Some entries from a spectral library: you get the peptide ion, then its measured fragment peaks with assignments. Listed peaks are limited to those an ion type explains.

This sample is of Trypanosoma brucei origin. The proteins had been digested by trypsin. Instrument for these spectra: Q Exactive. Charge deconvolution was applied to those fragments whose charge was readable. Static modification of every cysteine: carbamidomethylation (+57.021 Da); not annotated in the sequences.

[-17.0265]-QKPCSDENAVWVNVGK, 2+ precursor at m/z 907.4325
[129.103,193] = y1-18
[147.113,103] = y1
[159.092,197] = W immonium
[186.124,97] = y2-18
[204.135,372] = y2
[240.134,76] = b2
[303.203,194] = y3
[400.216,107] = y4-17
[417.247,419] = y4
[460.151,97] = internal PCSD
[497.218,65] = b4
[516.316,219] = y5
[589.197,61] = internal PCSDE
[699.276,72] = b6
[702.395,390] = y6
[801.460,90] = y7
[872.504,57] = y8
[898.924,50] = precursor-17^2
[986.534,75] = y9
[1013.403,170] = b9
[1095.441,86] = b10-17
[1112.468,296] = b10
[1298.552,146] = b11
[1397.617,52] = b12
[1574.731,531] = y14
[1813.856,1000] = precursor
Chance of being right: 0.99

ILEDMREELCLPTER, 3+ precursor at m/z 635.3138
[102.056,122] = E immonium
[133.043,107] = C(cam) immonium
[175.119,309] = y1
[199.181,337] = a2
[227.176,134] = b2
[502.266,177] = y4
[615.345,43] = y5
[830.873,51] = y13-17^2
[1433.688,693] = y11
[1548.713,271] = y12
[1677.760,1000] = y13
[1790.831,693] = y14
Chance of being right: 0.98

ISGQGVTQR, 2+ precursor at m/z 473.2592
[101.072,56] = Q immonium
[117.066,22] = internal SG-28
[145.061,52] = internal SG
[158.093,31] = y1-17
[173.129,250] = a2
[175.119,126] = y1
[183.113,27] = b2-18
[186.088,66] = internal GQ
[201.124,202] = b2
[240.134,63] = b3-18
[258.145,24] = b3
[273.120,48] = internal SGQ
[303.179,41] = y2
[387.200,37] = y3-17
[404.227,206] = y3
[503.295,67] = y4
[560.316,540] = y5
[670.362,72] = y6-18
[671.349,60] = y6-17
[688.376,87] = y6
[728.375,65] = y7-17
[745.396,704] = y7
[814.417,52] = y8-18
[815.404,119] = y8-17
[832.428,1000] = y8
Chance of being right: 0.99

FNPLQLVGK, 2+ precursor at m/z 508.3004
[101.071,34] = Q immonium
[120.081,992] = F immonium
[129.103,83] = y1-18
[130.086,52] = y1-17
[147.113,82] = y1
[183.149,148] = internal PL-28
[185.165,38] = internal LV-28
[186.124,28] = y2-18
[204.135,158] = y2
[211.144,67] = internal PL
[213.160,33] = internal LV
[234.123,80] = a2
[242.151,44] = internal LQ
[245.092,234] = b2-17
[262.119,264] = b2
[303.203,107] = y3
[339.203,340] = internal PLQ
[341.219,26] = internal QLV
[342.143,26] = b3-17
[416.287,104] = y4
[452.287,270] = internal PLQL
[527.320,106] = y5-17
[544.346,168] = y5
[551.356,116] = internal PLQLV
[657.430,165] = y6
[754.483,1000] = y7
Chance of being right: 0.99

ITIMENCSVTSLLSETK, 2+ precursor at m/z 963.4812
[104.054,108] = M immonium
[129.103,239] = y1-18
[130.087,89] = y1-17
[147.113,176] = y1
[187.145,440] = a2
[197.129,457] = b2-18
[201.124,62] = internal VT
[215.140,661] = b2
[217.137,215] = internal IM-28
[245.132,185] = internal IM
[248.161,307] = y2
[261.091,281] = internal ME
[275.081,67] = internal NC
[310.213,1000] = b3-18
[328.224,216] = b3
[346.179,109] = internal TIM
[359.194,92] = y3-18
[374.175,116] = internal IME
[375.135,131] = internal MEN
[377.205,91] = y3
[464.237,707] = y4
[475.220,103] = internal TIME
[570.296,75] = b5-18
[577.321,479] = y5
[690.406,167] = y6
[777.441,387] = y7
[878.486,772] = y8
[977.553,175] = y9
[1064.587,615] = y10
[1224.617,464] = y11
[1338.663,566] = y12
[1449.684,81] = y13-18
[1450.667,66] = y13-17
[1467.698,435] = y13
[1598.739,259] = y14
Chance of being right: 0.99

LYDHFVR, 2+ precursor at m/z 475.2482
[110.072,103] = H immonium
[120.081,1000] = F immonium
[136.076,369] = Y immonium
[158.092,26] = y1-17
[175.119,186] = y1
[249.160,199] = a2
[253.093,60] = internal DH
[274.188,46] = y2
[400.164,32] = internal DHF
[421.256,154] = y3
[541.293,26] = y4-17
[558.315,446] = y4
[655.329,44] = y5-18
[673.342,476] = y5
[818.393,42] = y6-18
[836.408,368] = y6
[949.490,107] = precursor
Chance of being right: 0.99